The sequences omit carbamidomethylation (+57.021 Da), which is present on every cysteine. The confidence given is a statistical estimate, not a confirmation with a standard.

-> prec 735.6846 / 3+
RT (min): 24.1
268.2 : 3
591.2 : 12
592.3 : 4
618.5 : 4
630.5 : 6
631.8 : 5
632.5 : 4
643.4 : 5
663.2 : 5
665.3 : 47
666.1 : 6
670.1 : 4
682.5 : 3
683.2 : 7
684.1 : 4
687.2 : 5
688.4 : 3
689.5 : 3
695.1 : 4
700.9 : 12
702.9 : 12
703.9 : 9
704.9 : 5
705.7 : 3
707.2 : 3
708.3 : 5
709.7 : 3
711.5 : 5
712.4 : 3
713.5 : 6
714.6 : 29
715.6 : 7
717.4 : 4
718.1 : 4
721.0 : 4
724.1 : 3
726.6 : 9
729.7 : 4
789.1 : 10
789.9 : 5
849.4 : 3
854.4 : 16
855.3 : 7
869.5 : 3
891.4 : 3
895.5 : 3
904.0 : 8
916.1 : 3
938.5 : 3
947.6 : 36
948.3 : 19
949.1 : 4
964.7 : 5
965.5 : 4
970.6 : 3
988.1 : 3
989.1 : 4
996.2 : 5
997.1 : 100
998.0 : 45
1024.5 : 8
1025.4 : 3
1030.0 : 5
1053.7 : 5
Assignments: {"591.2": "y10^2", "665.3": "y17^3", "702.9": "y18^3", "789.1": "y13^2", "849.4": "y7", "854.4": "y14^2", "895.5": "b8", "904.0": "y15^2", "947.6": "y16^2", "997.1": "y17^2", "1024.5": "b9", "1025.4": "b9 isotope", "1030.0": "b18^2"}
Possible sequences: {"VIVSVMHEEGKM[Oxidation]DCNEIAK": "99%"}
Formula: C91H153N25O32S3 | Precursor mass error: +2.0 ppm | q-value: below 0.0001

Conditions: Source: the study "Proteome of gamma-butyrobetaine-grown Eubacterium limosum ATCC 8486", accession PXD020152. The origin of the sample is Eubacterium limosum. Recorded for this sample: strain: ATCC 8486; genome: CP019962.1; material: cells; treatment: gamma-butyrobetaine as growth substrate; dose: 50 mM; medium: defined anaerobic low salt medium. Digest: trypsin. These spectra were measured on Orbitrap Fusion. Fragments were measured at unit resolution, so match them within 0.5 m/z.